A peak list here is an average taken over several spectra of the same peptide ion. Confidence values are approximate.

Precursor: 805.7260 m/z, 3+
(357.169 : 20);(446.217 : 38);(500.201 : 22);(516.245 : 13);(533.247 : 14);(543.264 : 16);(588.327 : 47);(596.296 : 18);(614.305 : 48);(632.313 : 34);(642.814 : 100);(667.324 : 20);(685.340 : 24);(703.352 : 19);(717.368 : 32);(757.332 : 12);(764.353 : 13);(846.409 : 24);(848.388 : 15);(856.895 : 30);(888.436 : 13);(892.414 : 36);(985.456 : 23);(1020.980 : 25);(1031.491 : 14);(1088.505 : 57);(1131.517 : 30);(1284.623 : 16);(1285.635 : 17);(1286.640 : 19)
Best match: SSSLASVAGQNEPVGGQEEPVTGSK
Certainty: 99%
Mods: none
Intensity explained: 89%
Bond coverage: 12 of 24
Peak assignments: 642.814 = y13²⁺ | 1088.505 = y11 | 614.305 = b7-H2O | 588.327 = y6 | 446.217 = b5 | 892.414 = y18²⁺ | 632.313 = b7 | 717.368 = y7 | 1131.517 = b12 | 856.895 = y17²⁺ | 1020.980 = y21²⁺ | 685.340 = b8-H2O | 846.409 = y8 | 985.456 = y20²⁺ | 357.169 = b4-H2O | 703.352 = b8 | 1286.640 = y13 iso2 | 1285.635 = y13 iso1 | 1284.623 = y13 | 848.388 = y17-NH3²⁺ | 1031.491 = y10 | 533.247 = b6 | 764.353 = y15²⁺ | 888.436 = b10 | 516.245 = y10²⁺

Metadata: Sample: Zea mays. Tandem mass spectra were obtained by CID.